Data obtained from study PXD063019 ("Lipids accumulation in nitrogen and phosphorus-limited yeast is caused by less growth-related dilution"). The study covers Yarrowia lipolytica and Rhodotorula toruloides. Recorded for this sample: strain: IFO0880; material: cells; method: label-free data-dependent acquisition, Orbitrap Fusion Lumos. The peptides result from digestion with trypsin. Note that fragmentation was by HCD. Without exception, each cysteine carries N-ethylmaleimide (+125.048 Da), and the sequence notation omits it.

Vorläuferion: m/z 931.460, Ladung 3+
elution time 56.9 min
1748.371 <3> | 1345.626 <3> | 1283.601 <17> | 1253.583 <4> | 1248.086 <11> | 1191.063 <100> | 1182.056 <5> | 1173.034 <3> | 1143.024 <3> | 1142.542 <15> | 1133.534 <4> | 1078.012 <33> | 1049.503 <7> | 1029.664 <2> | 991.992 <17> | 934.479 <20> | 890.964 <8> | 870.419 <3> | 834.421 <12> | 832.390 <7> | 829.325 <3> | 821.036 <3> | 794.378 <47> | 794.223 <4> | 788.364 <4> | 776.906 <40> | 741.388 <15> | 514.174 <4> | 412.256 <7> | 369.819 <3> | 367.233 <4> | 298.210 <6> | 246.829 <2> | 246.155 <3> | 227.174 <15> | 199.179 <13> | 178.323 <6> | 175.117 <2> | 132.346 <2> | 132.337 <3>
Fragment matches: y1+ = 175.117, y2+ = 246.155, y8+ = 870.419, y14++ = 741.388, y15++ = 776.906, y16++ = 834.421, y17++ = 890.964, y18++ = 934.479, y19++ = 991.992, y20++ = 1049.503, y21++ = 1078.012, y22++ = 1142.542, y23++ = 1191.063, y24++ = 1248.086, y24+++ = 832.390, y25++ = 1283.601, b2+ = 227.174, b3+ = 298.210, b4+ = 412.256, y22-H2O++ = 1133.534, y23-H2O++ = 1182.056, a2+ = 199.179, internal-PEGDD = 514.174
Putative peptide: LLANPEGDDSLDAPSSLARPTPAEEAR
Conf.: high, 99%
Modifications: none; Molecular formula: C117H190N34O45; Explained intensity: 78%; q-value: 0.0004; From protein: KRI1-like family C-terminal-domain containing protein (FGENESH: predicted gene_9.304, A0A0K3CK79); Taxon: Rhodotorula toruloides